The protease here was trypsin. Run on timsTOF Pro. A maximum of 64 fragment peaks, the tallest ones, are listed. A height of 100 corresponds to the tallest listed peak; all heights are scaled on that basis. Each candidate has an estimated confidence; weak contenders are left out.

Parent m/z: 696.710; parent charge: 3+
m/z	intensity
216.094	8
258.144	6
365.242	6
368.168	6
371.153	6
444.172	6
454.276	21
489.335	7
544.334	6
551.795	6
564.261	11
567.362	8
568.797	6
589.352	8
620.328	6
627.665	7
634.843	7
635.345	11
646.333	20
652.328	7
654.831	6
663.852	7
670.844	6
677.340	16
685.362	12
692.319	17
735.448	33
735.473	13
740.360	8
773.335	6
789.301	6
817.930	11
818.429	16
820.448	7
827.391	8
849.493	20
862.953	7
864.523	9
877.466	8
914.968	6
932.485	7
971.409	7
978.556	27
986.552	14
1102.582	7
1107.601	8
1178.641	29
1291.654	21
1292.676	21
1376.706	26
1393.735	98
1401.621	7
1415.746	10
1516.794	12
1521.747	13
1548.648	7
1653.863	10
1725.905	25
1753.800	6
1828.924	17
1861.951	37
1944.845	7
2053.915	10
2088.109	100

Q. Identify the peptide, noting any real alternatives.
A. LLHAHTFGPQHNPAIHGLK (prob. 0.99)

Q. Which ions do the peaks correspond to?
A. 454.276 is y4, 567.362 is y5, 735.448 is y7, 849.493 is y8, 986.552 is y9, 634.843 is y12(2+), 1415.746 is y13, 1516.794 is y14, 1653.863 is y15, 862.953 is y16(2+), 1861.951 is y17, 820.448 is b7, 877.466 is b8, 1102.582 is b10, 551.795 is b10(2+), 620.328 is b11(2+), 677.340 is b12(2+), 1521.747 is b14, 817.930 is b15(2+), 1828.924 is b17, 914.968 is b17(2+), 818.429 is y15-H2O(2+), 2088.109 is prec
Likely also present: TNAENEFVTIKK (2+), giving 489.335 is y4, 735.473 is y6, 864.523 is y7, 978.556 is y8, 1107.601 is y9, 1178.641 is y10, 1292.676 is y11